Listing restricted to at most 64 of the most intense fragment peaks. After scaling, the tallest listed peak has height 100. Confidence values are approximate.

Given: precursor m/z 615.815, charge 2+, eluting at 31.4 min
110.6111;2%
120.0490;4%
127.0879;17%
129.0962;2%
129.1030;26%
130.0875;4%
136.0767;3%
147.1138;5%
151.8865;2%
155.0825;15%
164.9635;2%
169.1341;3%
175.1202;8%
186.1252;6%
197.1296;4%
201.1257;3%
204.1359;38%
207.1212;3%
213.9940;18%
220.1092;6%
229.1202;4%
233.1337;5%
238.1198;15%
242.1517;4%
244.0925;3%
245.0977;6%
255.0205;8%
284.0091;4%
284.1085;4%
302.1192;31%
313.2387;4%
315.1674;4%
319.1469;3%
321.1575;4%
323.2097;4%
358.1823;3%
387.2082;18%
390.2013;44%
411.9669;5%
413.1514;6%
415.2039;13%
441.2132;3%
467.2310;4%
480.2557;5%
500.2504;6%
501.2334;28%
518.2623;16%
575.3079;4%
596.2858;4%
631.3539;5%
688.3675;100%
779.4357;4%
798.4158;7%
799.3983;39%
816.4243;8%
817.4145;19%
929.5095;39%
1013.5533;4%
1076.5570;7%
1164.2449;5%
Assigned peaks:
147.11 y1
204.14 y2
390.20 y4
518.26 y5
688.37 y7
816.42 y8
929.51 y9
1076.56 y10
155.08 b2
302.12 b3
415.20 b4
129.10 y1-H2O
130.09 y1-NH3
186.13 y2-H2O
315.17 y3-H2O
500.25 y5-H2O
501.23 y5-NH3
798.42 y8-H2O
799.40 y8-NH3
238.12 b3-CH4SO
284.11 b3-H2O
127.09 a2
387.21 a4
242.15 internal-LQ
244.09 internal-GEG
245.10 internal-PM[Oxidation]
358.18 internal-PM[Oxidation]L
Putative peptide: GPM[Oxidation]LQGLQGEGK
How sure: confident, 99%
Calculated monoisotopic mass: 1229.6074 Da
Bonds covered: 8 of 11
Protein match: Uncharacterized protein C10orf55 (C10orf55, Q5SWW7)
Protein positions: 45-56

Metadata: Organism(s): Homo sapiens. Digested with trypsin. Acquired with HCD fragmentation.